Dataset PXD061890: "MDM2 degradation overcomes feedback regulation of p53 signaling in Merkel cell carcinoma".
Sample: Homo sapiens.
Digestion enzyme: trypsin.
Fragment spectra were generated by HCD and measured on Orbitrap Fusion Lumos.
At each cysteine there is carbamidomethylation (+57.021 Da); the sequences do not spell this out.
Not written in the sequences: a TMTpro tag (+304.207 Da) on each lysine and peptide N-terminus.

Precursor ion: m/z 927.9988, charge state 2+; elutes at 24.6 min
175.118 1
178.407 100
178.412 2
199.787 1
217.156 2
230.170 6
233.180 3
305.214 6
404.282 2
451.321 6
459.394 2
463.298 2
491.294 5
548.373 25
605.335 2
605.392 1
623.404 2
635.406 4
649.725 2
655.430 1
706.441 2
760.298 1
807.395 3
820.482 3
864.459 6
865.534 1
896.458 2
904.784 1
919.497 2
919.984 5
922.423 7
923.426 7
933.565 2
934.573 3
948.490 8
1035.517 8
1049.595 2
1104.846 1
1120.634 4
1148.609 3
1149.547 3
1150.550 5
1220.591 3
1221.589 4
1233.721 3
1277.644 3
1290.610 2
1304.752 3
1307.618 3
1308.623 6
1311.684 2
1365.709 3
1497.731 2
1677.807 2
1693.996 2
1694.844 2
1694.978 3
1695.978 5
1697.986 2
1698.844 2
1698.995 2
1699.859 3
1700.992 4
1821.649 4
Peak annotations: 451.321 is y1, 548.373 is y2, 635.406 is y3, 706.441 is y4, 820.482 is y5, 933.565 is y6, 491.294 is b1, 605.335 is b2, 807.395 is b4, 922.423 is b5, 1035.517 is b6, 1149.547 is b7, 1220.591 is b8, 1307.618 is b9, 463.298 is a1, 305.214 is whole tag, 923.426 is b5 M+1, 1221.589 is b8 M+1
Interpretation: WNSDDLNASPK (0.99)
Mass error: +3.3 ppm; Bonds covered: 9 of 10; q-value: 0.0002; Protein match: TELO2-interacting protein 1 homolog (TTI1, O43156); Protein's organism: Homo sapiens; Precursor neutral mass: 1853.983 Da; Residues the ladder does not order: S3-D4